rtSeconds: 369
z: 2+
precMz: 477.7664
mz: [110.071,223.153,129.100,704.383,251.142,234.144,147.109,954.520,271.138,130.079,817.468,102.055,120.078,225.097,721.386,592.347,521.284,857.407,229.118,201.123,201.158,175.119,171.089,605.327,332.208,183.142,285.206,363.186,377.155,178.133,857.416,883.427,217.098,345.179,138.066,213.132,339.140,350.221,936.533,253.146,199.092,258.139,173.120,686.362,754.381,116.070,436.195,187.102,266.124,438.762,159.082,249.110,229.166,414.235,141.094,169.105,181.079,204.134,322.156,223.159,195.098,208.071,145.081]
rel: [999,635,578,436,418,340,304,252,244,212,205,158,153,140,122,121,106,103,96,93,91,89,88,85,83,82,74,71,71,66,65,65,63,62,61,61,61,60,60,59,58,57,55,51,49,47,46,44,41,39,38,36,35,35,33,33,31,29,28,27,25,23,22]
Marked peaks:
- y2 +SK, 234.144
- y3 +E, 363.186
- y6 +VEL, 704.383
- y7 +I, 817.468
- b3 +HIV, 350.221
- b5 +EL, 592.347
- b6 +E, 721.386
- y3-H2O, 345.179
- y6-H2O, 686.362
- b3-H2O, 332.208
- a2, 223.153
- parent, 954.520
- immonium E, 102.055
- immonium H, 110.071
Best candidate: HIVELESK (very strong, 98%)
Modified residues: none
Chemical formula: C42H71N11O14
Calculated monoisotopic mass: 953.5182 Da
Error: +0.1 ppm
Explained intensity: 45%
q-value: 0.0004
Observed mass: 953.518 Da

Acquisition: Enzyme used for proteolysis: trypsin.